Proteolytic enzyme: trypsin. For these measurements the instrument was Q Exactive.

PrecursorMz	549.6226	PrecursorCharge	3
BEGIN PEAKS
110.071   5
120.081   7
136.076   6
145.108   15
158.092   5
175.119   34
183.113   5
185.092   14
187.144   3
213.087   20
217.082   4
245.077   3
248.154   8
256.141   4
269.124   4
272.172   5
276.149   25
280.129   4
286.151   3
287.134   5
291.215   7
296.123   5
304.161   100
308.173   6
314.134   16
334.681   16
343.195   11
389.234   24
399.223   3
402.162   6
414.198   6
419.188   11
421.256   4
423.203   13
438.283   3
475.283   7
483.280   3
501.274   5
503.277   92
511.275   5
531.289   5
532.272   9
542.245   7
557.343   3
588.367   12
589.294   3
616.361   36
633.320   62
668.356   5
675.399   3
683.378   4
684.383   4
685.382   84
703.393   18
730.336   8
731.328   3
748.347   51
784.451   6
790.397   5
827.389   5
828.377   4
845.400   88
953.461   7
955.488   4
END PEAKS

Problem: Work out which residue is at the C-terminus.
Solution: R, that is, arginine.

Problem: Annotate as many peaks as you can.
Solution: 175.119 y1 +R | 304.161 y2 +E | 419.188 y3 +D | 532.272 y4 +I | 633.320 y5 +T | 748.347 y6 +D | 845.400 y7 +P | 423.203 y7++ | 276.149 b1 +(+144.10)-M | 389.234 b2 +I | 503.277 b3 +N | 616.361 b4 +L | 703.393 b5 +S | 158.092 y1-NH3 | 286.151 y2-H2O | 287.134 y2-NH3 | 402.162 y3-NH3 | 730.336 y6-H2O | 827.389 y7-H2O | 828.377 y7-NH3 | 414.198 y7-H2O++ | 685.382 b5-H2O | 784.451 b6-H2O | 248.154 a1 | 475.283 a3 | 588.367 a4 | 675.399 a5 | 185.092 internal-PD-CO | 213.087 internal-PD | 217.082 internal-DT | 245.077 internal-DE | 296.123 internal-PDT-H2O | 314.134 internal-PDT | 542.245 internal-PDTID | 145.108 whole tag

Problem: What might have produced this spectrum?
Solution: (+144.10)-MINLSVPDTIDER (very strong)

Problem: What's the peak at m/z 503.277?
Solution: The ion b3 gives the peak at m/z 503.277; it corresponds to the first 3 residues (MIN), charge 1+.

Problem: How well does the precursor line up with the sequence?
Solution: From the calculated m/z, 549.6228, an error of -0.4 ppm follows.

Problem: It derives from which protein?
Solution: Plastin-2 (Lcp1, Q61233), residues 166 to 178 (other genes whose proteins hold it: 1).